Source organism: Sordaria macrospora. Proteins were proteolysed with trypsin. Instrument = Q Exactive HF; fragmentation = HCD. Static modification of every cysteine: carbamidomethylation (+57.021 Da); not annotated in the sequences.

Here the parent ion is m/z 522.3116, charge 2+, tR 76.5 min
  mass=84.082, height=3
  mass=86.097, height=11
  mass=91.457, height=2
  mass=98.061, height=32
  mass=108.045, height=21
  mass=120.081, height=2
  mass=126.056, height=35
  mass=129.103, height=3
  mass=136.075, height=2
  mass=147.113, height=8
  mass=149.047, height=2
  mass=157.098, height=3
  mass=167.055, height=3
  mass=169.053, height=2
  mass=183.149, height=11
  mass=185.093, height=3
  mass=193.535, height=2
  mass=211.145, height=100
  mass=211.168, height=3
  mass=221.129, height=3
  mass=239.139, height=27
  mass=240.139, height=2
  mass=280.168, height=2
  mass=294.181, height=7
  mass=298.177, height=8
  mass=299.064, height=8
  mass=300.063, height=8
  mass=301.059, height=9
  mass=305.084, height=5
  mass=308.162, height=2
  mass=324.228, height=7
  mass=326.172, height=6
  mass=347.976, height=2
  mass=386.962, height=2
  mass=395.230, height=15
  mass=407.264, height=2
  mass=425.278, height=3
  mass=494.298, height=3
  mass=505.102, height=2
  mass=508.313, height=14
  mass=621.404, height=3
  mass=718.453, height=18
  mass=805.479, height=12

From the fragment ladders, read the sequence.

The precursor ion at m/z 522.3116 carries charge 2+, so its neutral mass is 1042.609 Da.

In the y series, reading runs from the C-terminus and begins at water plus a proton (19.018):
y1 147.113: +128.095 = K
y2 294.181: +147.068 = F
y3 395.230: +101.049 = T
y4 508.313: +113.083 = L/I
y5 621.404: +113.091 = L/I
y6 718.453: +97.049 = P
y7 805.479: +87.026 = S
From the last y ion to the whole peptide (MH+): 238.14 = an open gap

b series | from N-terminus | start H+ (1.007):
b1 126.056: +125.049 = P with the terminal +27.99
b2 239.139: +113.083 = L/I
b3 326.172: +87.033 = S

The match is [+27.9949]-PISPIITFK (calculated mass 1042.606 Da). These steps cannot tell L from I.

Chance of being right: 0.85
Peak labels: 84.082 = Imm-K-17 | 86.097 = Imm-L/I | 98.061 = a1 | 120.081 = Imm-F | 126.056 = b1 | 129.103 = y1-18 | 147.113 = y1 | 157.098 = int(SP-28) | 185.093 = int(SP) | 211.145 = a2 | 221.129 = b2-18 | 239.139 = b2 | 294.181 = y2 | 298.177 = a3 | 308.162 = b3-18 | 324.228 = int(PII) | 326.172 = b3 | 395.230 = y3 | 425.278 = int(PIIT) | 508.313 = y4 | 621.404 = y5 | 718.453 = y6 | 805.479 = y7